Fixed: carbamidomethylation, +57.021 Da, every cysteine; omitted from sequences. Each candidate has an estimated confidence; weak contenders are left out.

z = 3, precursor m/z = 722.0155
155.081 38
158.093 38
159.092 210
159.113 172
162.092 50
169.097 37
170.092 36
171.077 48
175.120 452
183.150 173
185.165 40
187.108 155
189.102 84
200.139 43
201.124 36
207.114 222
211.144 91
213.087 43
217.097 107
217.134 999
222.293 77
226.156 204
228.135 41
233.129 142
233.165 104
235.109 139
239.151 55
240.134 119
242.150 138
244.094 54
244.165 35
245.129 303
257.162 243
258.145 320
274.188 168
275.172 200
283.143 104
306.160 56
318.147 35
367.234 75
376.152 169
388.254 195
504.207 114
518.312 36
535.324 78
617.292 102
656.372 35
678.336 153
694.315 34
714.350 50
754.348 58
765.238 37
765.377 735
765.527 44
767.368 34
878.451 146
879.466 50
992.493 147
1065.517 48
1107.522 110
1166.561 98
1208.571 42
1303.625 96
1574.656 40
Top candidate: FPPYDQLHTDETNAFLQK (0.90)
Modified residues: none | Calculated mass: 2163.0273 Da | Precursor mass error: -1.2 ppm | Intensity explained: 36% | Bonds covered: 7 of 17 | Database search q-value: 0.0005 | Source protein: lysine--tRNA ligase (SMACR_01083, A0A8S8ZWU0) | Organism: Sordaria macrospora | Measured neutral mass: 2163.025 Da | Residues the ladder does not order: F1-P2, P3-L7, D10-A14, Q17-K18
Marked peaks:
a2	217.134
b2	245.129
y2-H2O	257.162
y2-NH3	258.145
y2	275.172
int PYD	376.152
y3	388.254
int PYDQ	504.207
y4	535.324
int PYDQL	617.292
int PYDQLH	754.348
y9	1065.517
y10	1166.561
y11	1303.625

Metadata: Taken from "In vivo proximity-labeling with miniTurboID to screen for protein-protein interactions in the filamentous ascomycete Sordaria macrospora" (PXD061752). organism=Sordaria macrospora. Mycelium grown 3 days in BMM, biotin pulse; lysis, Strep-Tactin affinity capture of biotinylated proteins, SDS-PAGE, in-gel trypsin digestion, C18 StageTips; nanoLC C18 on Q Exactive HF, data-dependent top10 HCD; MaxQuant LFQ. Conditions of this sample: material: mycelium, biotin affinity-enriched proteins; medium: Biomalt maize medium. The digesting enzyme was trypsin. The spectra were recorded on Q Exactive HF. Note that fragments of known charge are reported as if singly charged.